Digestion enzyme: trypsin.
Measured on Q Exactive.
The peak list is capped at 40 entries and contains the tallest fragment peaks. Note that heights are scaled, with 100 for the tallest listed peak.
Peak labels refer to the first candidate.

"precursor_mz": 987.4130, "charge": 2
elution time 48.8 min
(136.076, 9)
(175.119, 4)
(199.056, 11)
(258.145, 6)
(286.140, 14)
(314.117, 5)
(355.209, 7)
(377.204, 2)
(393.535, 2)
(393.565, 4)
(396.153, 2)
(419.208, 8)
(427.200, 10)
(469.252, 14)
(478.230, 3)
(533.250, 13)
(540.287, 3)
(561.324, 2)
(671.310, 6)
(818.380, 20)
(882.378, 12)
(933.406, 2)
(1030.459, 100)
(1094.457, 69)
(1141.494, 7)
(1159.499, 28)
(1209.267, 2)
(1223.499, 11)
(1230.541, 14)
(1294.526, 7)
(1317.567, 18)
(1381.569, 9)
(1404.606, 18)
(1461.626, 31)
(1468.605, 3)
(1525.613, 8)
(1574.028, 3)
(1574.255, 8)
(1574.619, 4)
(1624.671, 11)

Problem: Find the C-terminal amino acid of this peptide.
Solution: R (arginine).

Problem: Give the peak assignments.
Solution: 175.12: y1 +R; 419.21: y3 +PM[Oxidation]; 533.25: y4 +N; 882.38: y7 +FSD; 1094.46: y9 +PD; 1223.50: y10 +E; 1294.53: y11 +A; 1381.57: y12 +S; 1468.61: y13 +S; 1525.61: y14 +G; 286.14: b3 +DGI; 355.21: y3-CH4SO; 469.25: y4-CH4SO; 671.31: y6-CH4SO; 818.38: y7-CH4SO; 933.41: y8-CH4SO; 1030.46: y9-CH4SO; 1159.50: y10-CH4SO; 1230.54: y11-CH4SO; 1317.57: y12-CH4SO; 1404.61: y13-CH4SO; 1461.63: y14-CH4SO; 258.15: a3; 136.08: Y immonium

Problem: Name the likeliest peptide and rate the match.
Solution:
1. DGIYGSSAEPDFSDNPM[Oxidation]R - 0.99

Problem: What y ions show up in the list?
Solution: y1, y3, y4, y7, y9, y10, y11, y12, y13 and y14.

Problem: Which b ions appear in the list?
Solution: b3.